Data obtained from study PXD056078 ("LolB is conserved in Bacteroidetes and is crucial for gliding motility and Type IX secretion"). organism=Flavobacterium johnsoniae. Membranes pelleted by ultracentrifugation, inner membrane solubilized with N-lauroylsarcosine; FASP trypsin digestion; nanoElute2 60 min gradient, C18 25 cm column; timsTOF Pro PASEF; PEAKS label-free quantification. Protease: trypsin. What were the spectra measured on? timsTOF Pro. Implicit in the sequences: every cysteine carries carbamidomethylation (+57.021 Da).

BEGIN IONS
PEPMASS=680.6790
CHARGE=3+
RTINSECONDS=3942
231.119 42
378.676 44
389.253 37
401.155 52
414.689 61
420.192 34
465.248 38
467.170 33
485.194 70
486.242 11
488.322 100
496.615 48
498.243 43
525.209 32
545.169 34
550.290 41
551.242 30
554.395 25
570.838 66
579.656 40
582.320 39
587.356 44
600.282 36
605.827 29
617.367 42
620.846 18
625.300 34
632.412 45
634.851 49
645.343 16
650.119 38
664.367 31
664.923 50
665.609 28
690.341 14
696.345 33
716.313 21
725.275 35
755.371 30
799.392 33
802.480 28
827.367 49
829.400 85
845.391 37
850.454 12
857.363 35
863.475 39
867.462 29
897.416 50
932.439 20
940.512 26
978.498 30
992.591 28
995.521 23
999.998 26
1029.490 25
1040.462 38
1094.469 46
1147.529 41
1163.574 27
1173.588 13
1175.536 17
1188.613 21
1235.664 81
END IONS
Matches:
1. VGDAAQMTASLGASYEVLTR: high
Chemical formula: C86H142N24O31S | Explained intensity: 13% | Backbone bonds with an ion: 6 of 19 | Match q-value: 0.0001 | Residues whose order the peaks leave open: V1-A9, S10-L11, G12-A13, S14-Y15, L18-R20
What each peak is:
m/z 389.253: y(3)
m/z 488.322: y(4)
m/z 617.367: y(5)
m/z 845.391: b(9)
m/z 867.462: y(7)
m/z 978.498: y(9)-NH3
m/z 995.521: y(9)